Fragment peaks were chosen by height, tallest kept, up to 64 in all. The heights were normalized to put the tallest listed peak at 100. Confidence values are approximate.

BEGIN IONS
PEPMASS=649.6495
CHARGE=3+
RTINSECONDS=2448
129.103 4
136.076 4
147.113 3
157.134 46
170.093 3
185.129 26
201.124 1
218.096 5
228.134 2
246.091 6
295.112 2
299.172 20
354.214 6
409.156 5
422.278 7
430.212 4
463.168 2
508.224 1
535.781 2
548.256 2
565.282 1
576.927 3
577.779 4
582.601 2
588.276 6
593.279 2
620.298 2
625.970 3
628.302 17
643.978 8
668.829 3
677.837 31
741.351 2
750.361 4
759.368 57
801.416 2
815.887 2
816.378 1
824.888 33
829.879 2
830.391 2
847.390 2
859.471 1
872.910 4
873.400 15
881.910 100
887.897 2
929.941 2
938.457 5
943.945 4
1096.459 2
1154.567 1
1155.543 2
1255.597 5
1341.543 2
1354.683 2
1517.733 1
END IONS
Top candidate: ALNMYVTSEHTYDFKK [0.99]
Molecular formula: C88H131N21O27S
Calculated mass: 1945.9244 Da
Intensity explained: 90%
Backbone bonds with an ion: 10 of 15
Species: Homo sapiens
Residues the ladder does not order: S8-H10, T11-D13, F14-K15
Assignments: 129.10 [y1-18], 136.08 [imm(Y)], 147.11 [y1], 157.13 [a2], 185.13 [b2], 201.12 [int(VT)], 218.10 [int(NM-28)], 228.13 [int(LN)], 246.09 [int(NM)], 295.11 [int(MY)], 299.17 [b3], 409.16 [int(NMY)], 422.28 [y3], 430.21 [b4], 508.22 [int(NMYV)], 565.28 [a5], 577.78 [y9(2+)], 588.28 [y14(3+)], 593.28 [b5], 625.97 [y15(3+)], 628.30 [y10(2+)], 643.98 [p-17(3+)], 668.83 [y11-18(2+)], 677.84 [y11(2+)], 750.36 [y12-18(2+)], 759.37 [y12(2+)], 801.42 [y6], 815.89 [y13-18(2+)], 816.38 [y13-17(2+)], 824.89 [y13(2+)], 872.91 [y14-18(2+)], 873.40 [y14-17(2+)], 881.91 [y14(2+)], 929.94 [y15-17(2+)], 1255.60 [y10], 1517.73 [y12]

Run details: Source organism: Homo sapiens. Dissociation method: HCD.